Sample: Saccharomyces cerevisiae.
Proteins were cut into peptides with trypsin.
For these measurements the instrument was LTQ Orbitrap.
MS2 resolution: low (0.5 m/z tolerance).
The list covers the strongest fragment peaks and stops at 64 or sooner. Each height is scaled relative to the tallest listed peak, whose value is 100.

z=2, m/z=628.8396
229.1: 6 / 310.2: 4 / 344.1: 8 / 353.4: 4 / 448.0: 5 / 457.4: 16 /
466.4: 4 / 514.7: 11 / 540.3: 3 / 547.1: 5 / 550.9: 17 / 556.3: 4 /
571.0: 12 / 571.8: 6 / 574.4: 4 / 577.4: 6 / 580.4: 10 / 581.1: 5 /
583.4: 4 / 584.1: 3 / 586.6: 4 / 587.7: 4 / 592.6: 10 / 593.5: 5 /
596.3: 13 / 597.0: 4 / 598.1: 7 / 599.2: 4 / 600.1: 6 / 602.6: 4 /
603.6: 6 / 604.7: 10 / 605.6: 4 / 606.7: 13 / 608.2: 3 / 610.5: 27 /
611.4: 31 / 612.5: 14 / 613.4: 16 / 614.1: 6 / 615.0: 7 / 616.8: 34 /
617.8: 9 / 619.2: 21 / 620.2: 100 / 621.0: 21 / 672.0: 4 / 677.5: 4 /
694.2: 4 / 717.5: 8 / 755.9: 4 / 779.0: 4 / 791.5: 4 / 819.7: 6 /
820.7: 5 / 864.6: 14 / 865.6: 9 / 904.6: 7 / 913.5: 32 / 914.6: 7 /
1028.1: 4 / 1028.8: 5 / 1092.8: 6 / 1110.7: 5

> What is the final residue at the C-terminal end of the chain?
Lysine (K).

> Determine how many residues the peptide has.
The peptide has 11 residues.

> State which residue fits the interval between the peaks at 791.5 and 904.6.
The distance between the peaks is 113.1, which fits the residue mass of leucine or isoleucine (L/I), 113.1.

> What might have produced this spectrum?
NNDPVHNISLK[Label:13C(6)]
Certainty: 99%

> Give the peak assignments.
229.1 b2; 344.1 b3; 353.4 y3; 457.4 y8++; 466.4 y4; 514.7 y9++; 540.3 b5; 580.4 y5; 620.2 precursor-H2O++; 717.5 y6; 791.5 b7; 904.6 b8; 913.5 y8; 914.6 y8 isotope

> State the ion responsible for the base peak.
Peak at m/z 620.2, assigned precursor-H2O++: the whole peptide after loss of water.

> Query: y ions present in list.
y3, y4, y5, y6, y8 and y9.

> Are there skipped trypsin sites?
Missed cleavages: none.